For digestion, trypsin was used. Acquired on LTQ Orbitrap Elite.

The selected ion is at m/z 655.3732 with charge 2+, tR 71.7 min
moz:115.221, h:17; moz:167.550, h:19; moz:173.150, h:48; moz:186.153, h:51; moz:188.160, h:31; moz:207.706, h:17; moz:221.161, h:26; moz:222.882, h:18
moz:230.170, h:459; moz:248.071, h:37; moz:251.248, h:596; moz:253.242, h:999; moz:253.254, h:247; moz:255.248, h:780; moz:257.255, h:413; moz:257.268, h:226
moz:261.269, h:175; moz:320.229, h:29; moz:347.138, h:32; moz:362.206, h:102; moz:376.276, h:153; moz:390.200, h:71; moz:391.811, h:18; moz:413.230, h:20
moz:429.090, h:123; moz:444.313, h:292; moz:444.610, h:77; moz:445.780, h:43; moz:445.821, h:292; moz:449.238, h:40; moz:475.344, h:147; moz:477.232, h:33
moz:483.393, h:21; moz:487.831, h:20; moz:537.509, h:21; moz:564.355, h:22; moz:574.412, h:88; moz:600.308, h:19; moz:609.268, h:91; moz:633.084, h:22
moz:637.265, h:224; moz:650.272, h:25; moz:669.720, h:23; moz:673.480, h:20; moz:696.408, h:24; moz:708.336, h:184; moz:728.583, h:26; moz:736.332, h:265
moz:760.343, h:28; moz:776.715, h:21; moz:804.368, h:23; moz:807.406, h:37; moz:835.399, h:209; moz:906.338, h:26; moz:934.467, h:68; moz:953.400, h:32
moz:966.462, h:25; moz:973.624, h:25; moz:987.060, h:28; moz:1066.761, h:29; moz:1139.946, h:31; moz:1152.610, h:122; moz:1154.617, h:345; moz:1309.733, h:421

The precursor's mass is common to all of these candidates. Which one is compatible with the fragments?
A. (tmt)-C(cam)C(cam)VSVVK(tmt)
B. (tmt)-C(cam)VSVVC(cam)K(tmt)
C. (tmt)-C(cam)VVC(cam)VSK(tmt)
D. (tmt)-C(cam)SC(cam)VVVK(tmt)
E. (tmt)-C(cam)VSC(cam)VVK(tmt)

D, sequence (tmt)-C(cam)SC(cam)VVVK(tmt). For the b and y ions, the match counts are 7 for A, 3 for B, 3 for C, 10 for D and 7 for E.

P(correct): 0.99
Fragment annotation: tag ion = 230.170; prec = 1309.733; b4 = 736.332; b3 = 637.265; b5 = 835.399; a4 = 708.336; y1 = 376.276; y2 = 475.344; a1 = 362.206; a3 = 609.268; y3 = 574.412; b1 = 390.200; b6 = 934.467; a2 = 449.238; a5 = 807.406; b2 = 477.232; y4 = 673.480